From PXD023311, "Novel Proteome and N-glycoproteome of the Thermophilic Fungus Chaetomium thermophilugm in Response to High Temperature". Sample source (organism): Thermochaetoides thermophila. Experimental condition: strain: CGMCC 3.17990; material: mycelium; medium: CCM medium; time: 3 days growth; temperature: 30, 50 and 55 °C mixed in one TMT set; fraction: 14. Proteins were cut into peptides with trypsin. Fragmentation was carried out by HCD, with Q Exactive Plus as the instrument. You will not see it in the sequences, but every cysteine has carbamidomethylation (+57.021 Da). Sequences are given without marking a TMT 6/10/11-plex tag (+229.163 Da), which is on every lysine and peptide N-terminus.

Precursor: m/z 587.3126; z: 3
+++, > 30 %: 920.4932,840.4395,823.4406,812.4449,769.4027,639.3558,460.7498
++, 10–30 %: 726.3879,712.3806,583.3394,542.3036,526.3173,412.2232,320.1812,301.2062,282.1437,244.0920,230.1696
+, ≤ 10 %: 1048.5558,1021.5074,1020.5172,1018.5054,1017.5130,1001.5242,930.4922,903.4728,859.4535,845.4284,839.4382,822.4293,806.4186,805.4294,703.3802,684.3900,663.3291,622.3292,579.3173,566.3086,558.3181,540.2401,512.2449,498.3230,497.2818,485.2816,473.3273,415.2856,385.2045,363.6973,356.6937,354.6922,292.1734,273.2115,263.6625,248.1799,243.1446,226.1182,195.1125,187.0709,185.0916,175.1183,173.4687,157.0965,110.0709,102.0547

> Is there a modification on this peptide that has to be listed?
Modifications to report: none.

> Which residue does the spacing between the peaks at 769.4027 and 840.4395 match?
Observed 71.0368, residue mass 71.0371, matched to alanine (A).

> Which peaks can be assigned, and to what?
mz,ion
175.1183,y_1 +R
485.2816,y_4 +PVN
243.1446,y_4++
542.3036,y_5 +G
639.3558,y_6 +P
320.1812,y_6++
726.3879,y_7 +S
363.6973,y_7++
823.4406,y_8 +P
412.2232,y_8++
920.4932,y_9 +P
460.7498,y_9++
1048.5558,y_11 +GA
301.2062,b_1 +A
526.3173,b_3 +PQ
583.3394,b_4 +G
712.3806,b_5 +E
769.4027,b_6 +G
840.4395,b_7 +A
622.3292,y_6-NH3
354.6922,y_7-H2O++
805.4294,y_8-H2O
806.4186,y_8-NH3
903.4728,y_9-NH3
566.3086,b_4-NH3
822.4293,b_7-H2O
1017.5130,b_9-NH3
273.2115,a_1
498.3230,a_3
684.3900,a_5
812.4449,a_7
157.0965,internal PS-CO
185.0916,internal PS
187.0709,internal GE
195.1125,internal PP
226.1182,internal PQ
244.0920,internal GEG
282.1437,internal PPS
540.2401,internal PQGEGA
102.0547,Imm-E
230.1696,tag ion

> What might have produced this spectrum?
APQGEGAPPSPGPVNR [firm, 99%]

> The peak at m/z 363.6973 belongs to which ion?
The annotation at m/z 363.6973 is y_7++, which stands for the last 7 residues (SPGPVNR), charge 2+.

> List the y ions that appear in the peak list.
y1, y4, y5, y6, y7, y8, y9 and y11.

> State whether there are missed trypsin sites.
Missed cleavages: none.

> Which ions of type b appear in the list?
b1, b3, b4, b5, b6 and b7.